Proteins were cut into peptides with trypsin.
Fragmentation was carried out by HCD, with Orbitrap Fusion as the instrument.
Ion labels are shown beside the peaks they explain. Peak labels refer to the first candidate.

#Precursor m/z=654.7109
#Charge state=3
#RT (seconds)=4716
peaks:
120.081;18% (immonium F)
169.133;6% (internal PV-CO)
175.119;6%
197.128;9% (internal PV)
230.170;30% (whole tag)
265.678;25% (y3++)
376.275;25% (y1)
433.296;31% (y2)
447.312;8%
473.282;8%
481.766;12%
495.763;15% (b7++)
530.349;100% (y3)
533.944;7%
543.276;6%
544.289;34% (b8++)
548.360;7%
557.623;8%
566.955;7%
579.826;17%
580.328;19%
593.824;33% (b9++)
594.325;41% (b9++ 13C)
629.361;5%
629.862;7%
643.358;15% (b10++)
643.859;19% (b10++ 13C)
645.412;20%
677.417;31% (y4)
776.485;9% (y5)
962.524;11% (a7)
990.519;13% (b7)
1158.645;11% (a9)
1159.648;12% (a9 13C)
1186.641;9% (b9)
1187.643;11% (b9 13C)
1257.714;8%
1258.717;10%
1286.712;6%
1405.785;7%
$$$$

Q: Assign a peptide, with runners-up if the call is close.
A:
1. [+229.1629]-DRPSFSAPVVFPGK[+229.1629], very strong

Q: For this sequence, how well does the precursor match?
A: From the calculated m/z, 654.7120, an error of -1.6 ppm follows.

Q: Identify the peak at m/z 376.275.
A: m/z 376.275 is assigned as y1, that is, the last residue (K), charge 1+.

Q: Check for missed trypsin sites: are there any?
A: No missed cleavages.